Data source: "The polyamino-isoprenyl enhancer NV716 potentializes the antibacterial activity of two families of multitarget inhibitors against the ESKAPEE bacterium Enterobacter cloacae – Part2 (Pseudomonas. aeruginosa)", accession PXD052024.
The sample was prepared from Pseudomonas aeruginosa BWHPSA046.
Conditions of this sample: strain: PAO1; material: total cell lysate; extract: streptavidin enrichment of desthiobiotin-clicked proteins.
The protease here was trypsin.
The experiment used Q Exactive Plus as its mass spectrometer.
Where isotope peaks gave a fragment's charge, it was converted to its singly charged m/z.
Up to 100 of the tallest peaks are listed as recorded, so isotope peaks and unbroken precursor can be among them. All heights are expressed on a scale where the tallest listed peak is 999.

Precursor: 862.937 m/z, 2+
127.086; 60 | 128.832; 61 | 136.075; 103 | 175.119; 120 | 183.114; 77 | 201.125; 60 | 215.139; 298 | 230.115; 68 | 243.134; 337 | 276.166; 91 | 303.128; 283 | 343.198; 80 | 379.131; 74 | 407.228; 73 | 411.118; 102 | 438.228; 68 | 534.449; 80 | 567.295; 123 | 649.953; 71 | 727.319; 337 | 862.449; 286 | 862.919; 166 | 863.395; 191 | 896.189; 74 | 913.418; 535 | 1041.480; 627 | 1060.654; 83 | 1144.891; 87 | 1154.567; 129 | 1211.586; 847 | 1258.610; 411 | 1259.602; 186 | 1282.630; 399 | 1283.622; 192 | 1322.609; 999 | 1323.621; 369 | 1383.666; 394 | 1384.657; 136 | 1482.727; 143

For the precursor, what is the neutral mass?
It is 1723.859 Da, since (m/z − 1.00728) × 2 gives that value.

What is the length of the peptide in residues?
A total of 15 residues.

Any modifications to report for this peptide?
Yes, the peptide bears carbamidomethylation on C11.

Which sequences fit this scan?
EIVTAGLQSVC[+57.0215]YQTR
Posterior probability: 0.99

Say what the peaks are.
175.119: y1, 276.166: y2, 567.295: y4, 727.319: y5, 913.418: y7, 1041.480: y8, 1154.567: y9, 1211.586: y10, 1282.630: y11, 1383.666: y12, 1482.727: y13, 243.134: b2, 215.139: a2, 183.114: internal VT-H2O, 201.125: internal VT, 230.115: internal QT, 343.198: internal TAGL, 136.075: imm Y

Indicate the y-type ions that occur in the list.
y1, y2, y4, y5, y7, y8, y9, y10, y11, y12 and y13.

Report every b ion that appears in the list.
b2.